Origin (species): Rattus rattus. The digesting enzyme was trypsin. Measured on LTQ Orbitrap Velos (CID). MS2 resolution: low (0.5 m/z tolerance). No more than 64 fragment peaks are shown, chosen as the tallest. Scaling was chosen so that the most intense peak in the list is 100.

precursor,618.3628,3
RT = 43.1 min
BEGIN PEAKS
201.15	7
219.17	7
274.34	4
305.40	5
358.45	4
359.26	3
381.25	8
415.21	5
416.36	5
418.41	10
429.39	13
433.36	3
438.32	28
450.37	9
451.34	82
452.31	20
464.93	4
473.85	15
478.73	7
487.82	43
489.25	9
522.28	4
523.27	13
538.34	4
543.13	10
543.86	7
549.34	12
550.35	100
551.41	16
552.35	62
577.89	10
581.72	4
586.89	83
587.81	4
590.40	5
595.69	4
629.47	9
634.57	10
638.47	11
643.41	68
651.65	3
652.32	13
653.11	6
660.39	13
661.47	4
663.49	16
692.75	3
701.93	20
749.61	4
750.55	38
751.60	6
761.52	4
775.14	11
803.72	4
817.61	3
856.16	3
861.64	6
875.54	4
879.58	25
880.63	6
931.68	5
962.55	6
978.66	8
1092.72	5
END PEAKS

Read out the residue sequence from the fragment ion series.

The precursor ion (m/z 618.3628, charge 3+) has a neutral mass of 1852.067 Da.

From the C-terminus, the y series, with water plus one proton (19.018) as its origin:
y1 451.34: +432.32 = K(+304.21)
y2 550.35: +99.01 = V
y3 663.49: +113.14 = L/I
y4 750.55: +87.06 = S
y5 879.58: +129.03 = E
y6 978.66: +99.08 = V
y7 1092.72: +114.06 = N
Subtracting the last y ion from MH+: 760.35 = a gap that this step does not resolve

b series (read from the N-terminus; start 1.007, a proton):
b2 523.27: +522.26 = a gap, perhaps A + F, or A + M(+15.99), or M + S, after taking off the terminal +304.21
b3 660.39: +137.12 = H
b4 761.52: +101.13 = T
b5 875.54: +114.02 = N

These steps get as far as (522.26 Da)HTNVESLVK[iTRAQ8plex], leaving the gaps open. Read L as L or I.

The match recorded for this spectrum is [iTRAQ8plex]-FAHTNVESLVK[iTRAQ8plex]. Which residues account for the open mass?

522.26 Da is [iTRAQ8plex]-FA, whose residues add up to 522.311.
Whole peptide: calculated 1852.067 Da, measured 1852.067.

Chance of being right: 0.99
Interpreted peaks: 381.25 = b4++, 429.39 = b5-H2O++, 433.36 = y1-H2O, 438.32 = b5++, 451.34 = y1, 487.82 = b6++, 523.27 = b2, 550.35 = y2, 551.41 = y2 isotope, 552.35 = b7++, 586.89 = b8-H2O++, 643.41 = b9-H2O++, 652.32 = b9++, 660.39 = b3, 661.47 = b3 isotope, 663.49 = y3, 750.55 = y4, 751.60 = y4 isotope, 761.52 = b4, 875.54 = b5, 879.58 = y5, 880.63 = y5 isotope, 978.66 = y6, 1092.72 = y7